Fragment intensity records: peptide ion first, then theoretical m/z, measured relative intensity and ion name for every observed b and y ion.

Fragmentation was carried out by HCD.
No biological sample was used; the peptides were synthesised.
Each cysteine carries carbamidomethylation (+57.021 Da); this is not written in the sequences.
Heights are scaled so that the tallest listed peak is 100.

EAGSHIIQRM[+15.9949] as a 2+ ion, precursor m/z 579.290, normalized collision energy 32
166.053 16 y1
201.087 10 b2
258.108 6 b3
322.154 15 y2
345.140 3 b4
407.224 49 y6(2+)
450.213 38 y3
450.740 12 y7(2+)
479.250 35 y8(2+)
482.199 43 b5
496.767 37 b9(2+)
514.769 28 y9(2+)
563.297 100 y4
595.283 31 b6
676.381 71 y5
708.367 10 b7
813.440 24 y6
836.426 10 b8
900.472 6 y7
957.493 12 y8

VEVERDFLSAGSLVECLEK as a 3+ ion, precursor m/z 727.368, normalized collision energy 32
147.113 13 y1
229.118 45 b2
276.155 11 y2
328.187 5 b3
364.682 3 b6(2+)
389.239 7 y3
438.217 6 b7(2+)
494.759 4 b8(2+)
538.275 8 b9(2+)
549.270 35 y4
602.304 7 b11(2+)
678.313 61 y5
728.357 18 b6
777.381 100 y6
875.426 45 b7
890.465 35 y7
926.959 6 y16(2+)
976.493 30 y17(2+)
977.497 42 y8
988.510 43 b8
1034.519 55 y9
1041.015 7 y18(2+)
1075.542 15 b9
1105.556 19 y10
1146.579 13 b10
1192.588 26 y11
1203.600 11 b11
1290.632 15 b12
1403.717 5 b13

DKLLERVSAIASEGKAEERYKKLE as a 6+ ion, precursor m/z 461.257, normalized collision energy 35
148.060 49 y1
244.129 17 b2
261.145 20 y2
314.519 2 b8(3+)
340.703 1 y5(2+)
357.213 14 b3
378.224 9 b6(2+)
389.239 11 y3
418.753 9 y6(2+)
427.758 9 b7(2+)
431.910 2 y10(3+)
450.917 26 y11(3+)
470.297 5 b4
471.274 19 b8(2+)
483.274 27 y7(2+)
493.932 13 y12(3+)
506.793 80 b9(2+)
522.942 100 y13(3+)
546.621 97 y14(3+)
547.796 5 y8(2+)
563.335 11 b10(2+)
583.314 35 y9(2+)
584.316 10 y15(3+)
599.340 2 b5
642.370 1 b12(2+)
647.362 9 y10(2+)
675.872 49 y11(2+)
740.394 15 y12(2+)
755.441 4 b6
783.910 9 y13(2+)
819.428 2 y14(2+)
836.499 2 y6
854.509 2 b7
899.489 6 b17(2+)
941.541 2 b8
965.541 2 y7
1012.579 7 b9
1094.584 2 y8
1165.621 3 y9

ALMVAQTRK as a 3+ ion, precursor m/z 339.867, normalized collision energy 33
147.113 10 y1
185.128 9 b2
266.664 2 y4(2+)
302.182 11 y5(2+)
303.214 3 y2
316.169 1 b3
351.716 6 y6(2+)
417.237 2 y7(2+)
532.320 25 y4
603.357 100 y5
614.333 1 b6
702.426 33 y6
833.466 3 y7